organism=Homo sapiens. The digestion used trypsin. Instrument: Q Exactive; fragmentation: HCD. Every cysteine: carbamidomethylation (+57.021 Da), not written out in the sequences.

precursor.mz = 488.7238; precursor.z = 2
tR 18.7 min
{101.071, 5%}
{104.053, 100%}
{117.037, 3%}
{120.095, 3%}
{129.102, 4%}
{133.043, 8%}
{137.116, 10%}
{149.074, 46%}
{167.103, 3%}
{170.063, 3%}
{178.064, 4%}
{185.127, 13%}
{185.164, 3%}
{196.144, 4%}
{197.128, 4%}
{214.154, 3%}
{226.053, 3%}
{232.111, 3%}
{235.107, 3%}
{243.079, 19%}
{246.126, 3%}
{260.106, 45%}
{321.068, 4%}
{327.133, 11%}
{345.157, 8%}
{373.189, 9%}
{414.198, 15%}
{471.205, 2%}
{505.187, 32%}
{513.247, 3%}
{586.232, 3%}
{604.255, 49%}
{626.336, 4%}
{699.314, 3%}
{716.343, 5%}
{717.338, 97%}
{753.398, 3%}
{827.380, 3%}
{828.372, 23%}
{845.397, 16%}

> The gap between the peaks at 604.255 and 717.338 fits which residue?
They sit 113.083 apart, and that matches leucine or isoleucine (L/I) (residue mass 113.084).

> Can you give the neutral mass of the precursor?
In daltons, 975.433, from (m/z − 1.00728) × 2.

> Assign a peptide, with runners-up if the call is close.
  MQLVCCR(+10): 99%

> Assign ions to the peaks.
101.071 = imm(Q); 104.053 = imm(M); 133.043 = imm(C(cam)); 185.127 = y1; 232.111 = a2; 243.079 = b2-NH3; 260.106 = b2; 321.068 = int CC; 345.157 = y2; 373.189 = b3; 505.187 = y3; 604.255 = y4; 717.338 = y5; 828.372 = y6-NH3; 845.397 = y6

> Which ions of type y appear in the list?
y1, y2, y3, y4, y5 and y6.